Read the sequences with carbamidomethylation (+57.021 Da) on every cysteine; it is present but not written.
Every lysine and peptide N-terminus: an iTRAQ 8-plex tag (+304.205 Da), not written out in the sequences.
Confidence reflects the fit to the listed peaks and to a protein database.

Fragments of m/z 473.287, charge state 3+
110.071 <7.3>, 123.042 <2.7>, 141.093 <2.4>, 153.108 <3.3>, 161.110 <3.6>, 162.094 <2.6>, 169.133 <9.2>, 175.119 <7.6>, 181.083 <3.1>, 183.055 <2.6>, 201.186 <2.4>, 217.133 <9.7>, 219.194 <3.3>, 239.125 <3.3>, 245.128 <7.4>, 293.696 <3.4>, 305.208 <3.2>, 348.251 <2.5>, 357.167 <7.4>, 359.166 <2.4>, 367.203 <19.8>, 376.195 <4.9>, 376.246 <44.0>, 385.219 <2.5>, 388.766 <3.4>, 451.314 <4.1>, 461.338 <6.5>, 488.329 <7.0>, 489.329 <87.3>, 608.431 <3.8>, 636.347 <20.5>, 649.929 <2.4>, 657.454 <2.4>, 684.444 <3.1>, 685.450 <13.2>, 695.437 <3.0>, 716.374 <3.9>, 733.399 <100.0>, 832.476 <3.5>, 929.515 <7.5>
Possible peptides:
1. AIPVPFLNSR (confident, 99%)
Cleavages seen: 7 of 9 | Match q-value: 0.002 | Protein match: Nitrate reductase (Q5EZ46) | Location: 46-55 | Species: Phaeodactylum tricornutum | Precursor neutral mass: 1416.839 Da | Order taken from the database: F6-L7, N8-S9
Matched peaks:
110.071 <7.3> ?, 123.042 <2.7> ?, 141.093 <2.4> ?, 153.108 <3.3> ?, 161.110 <3.6> ?, 162.094 <2.6> ?, 169.133 <9.2> ?, 175.119 <7.6> y1, 181.083 <3.1> ?, 183.055 <2.6> ?, 201.186 <2.4> ?, 217.133 <9.7> ?, 219.194 <3.3> ?, 239.125 <3.3> ?, 245.128 <7.4> y2-17, 293.696 <3.4> ?, 305.208 <3.2> ?, 348.251 <2.5> a1, 357.167 <7.4> ?, 359.166 <2.4> y3-17, 367.203 <19.8> y6^2+, 376.195 <4.9> y3, 376.246 <44.0> b1, 385.219 <2.5> ?, 388.766 <3.4> ?, 451.314 <4.1> ?, 461.338 <6.5> a2, 488.329 <7.0> ?, 489.329 <87.3> b2, 608.431 <3.8> ?, 636.347 <20.5> y5, 649.929 <2.4> ?, 657.454 <2.4> ?, 684.444 <3.1> ?, 685.450 <13.2> b4, 695.437 <3.0> ?, 716.374 <3.9> y6-17, 733.399 <100.0> y6, 832.476 <3.5> y7, 929.515 <7.5> y8

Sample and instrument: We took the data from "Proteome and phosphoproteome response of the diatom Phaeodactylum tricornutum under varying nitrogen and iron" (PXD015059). This one is from Phaeodactylum tricornutum. Conditions of this sample: material: cells. Cleavage enzyme: trypsin. The mass spectrometer used for acquisition was LTQ Orbitrap Velos.